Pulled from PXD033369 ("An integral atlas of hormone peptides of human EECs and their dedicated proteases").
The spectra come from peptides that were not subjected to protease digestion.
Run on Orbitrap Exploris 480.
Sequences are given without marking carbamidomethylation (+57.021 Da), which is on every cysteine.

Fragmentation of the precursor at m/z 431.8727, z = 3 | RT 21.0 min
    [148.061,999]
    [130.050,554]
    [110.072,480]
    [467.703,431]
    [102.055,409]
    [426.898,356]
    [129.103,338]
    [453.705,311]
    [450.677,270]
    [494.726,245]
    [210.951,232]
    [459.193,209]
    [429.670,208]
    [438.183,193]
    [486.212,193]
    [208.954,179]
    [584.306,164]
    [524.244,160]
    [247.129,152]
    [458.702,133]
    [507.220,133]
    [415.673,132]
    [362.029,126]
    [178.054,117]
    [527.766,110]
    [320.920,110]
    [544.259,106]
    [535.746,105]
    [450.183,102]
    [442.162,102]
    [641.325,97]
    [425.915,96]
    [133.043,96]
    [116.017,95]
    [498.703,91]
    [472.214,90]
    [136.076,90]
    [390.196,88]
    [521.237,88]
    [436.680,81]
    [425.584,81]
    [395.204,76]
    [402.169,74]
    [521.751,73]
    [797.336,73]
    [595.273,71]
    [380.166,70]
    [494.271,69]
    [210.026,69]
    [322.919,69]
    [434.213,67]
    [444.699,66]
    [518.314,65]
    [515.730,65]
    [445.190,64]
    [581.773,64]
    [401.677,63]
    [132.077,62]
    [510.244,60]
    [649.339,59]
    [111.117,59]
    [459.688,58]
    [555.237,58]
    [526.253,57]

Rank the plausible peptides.
NQHLCGSHLVE, probability 0.99

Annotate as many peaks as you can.
148.061 y1; 247.129 y2; 584.306 y5; 641.325 y6; 526.253 y9++; 380.166 b3; 797.336 b7; 467.703 b8++; 524.244 b9++; 130.050 y1-H2O; 581.773 y10-NH3++; 459.193 b8-NH3++; 515.730 b9-NH3++; 395.204 int GSHL; 102.055 immonium E; 110.072 immonium H; 133.043 immonium C(cam)

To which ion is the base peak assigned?
mz=148.061; ion=y1; description=the last residue (E), charge 1+

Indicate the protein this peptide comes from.
Insulin, isoform 2 (INS-IGF2, F8WCM5), residues 27 to 37 (not unique: other genes encoding it, 1).